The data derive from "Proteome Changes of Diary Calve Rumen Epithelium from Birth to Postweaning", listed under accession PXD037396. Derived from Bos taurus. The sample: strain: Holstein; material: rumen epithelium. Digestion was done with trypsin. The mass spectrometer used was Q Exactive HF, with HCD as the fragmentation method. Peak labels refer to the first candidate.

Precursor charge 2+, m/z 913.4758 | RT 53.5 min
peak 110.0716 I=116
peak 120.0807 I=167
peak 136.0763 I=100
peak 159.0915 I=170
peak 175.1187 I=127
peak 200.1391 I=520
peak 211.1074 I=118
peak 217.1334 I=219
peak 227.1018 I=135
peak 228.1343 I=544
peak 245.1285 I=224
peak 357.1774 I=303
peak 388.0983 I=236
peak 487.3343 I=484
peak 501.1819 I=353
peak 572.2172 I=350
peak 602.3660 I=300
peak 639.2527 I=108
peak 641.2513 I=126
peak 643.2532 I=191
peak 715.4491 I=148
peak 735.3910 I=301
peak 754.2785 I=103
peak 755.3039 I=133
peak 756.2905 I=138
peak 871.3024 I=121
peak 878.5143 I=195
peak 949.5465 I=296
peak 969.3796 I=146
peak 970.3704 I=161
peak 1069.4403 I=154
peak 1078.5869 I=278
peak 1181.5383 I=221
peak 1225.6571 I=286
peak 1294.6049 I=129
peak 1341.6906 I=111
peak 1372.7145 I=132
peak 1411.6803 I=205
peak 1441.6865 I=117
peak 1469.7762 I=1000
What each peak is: y4 = 487.3343, y5 +N[Deamidated] = 602.3660, y6 +I = 715.4491, y7 +Y = 878.5143, y8 +A = 949.5465, y9 +E = 1078.5869, y10 +F = 1225.6571, y11 +F = 1372.7145, y12 +P = 1469.7762, y12++ = 735.3910, b2 +NL = 228.1343, b3 +E = 357.1774, b2-NH3 = 211.1074, a2 = 200.1391, int(PF-CO) = 217.1334, int(EP) = 227.1018, int(PF) = 245.1285, Imm-F = 120.0807, Imm-Y = 136.0763
Candidate: NLEPFFEAYIN[Deamidated]ALRK
Assignment confidence: 0.98
Precursor mass error: -2.2 ppm | Explained intensity: 62% | Taxon: Bos taurus | Precursor neutral mass: 1824.937 Da | Residues the ladder does not order: N1-L2, A12-K15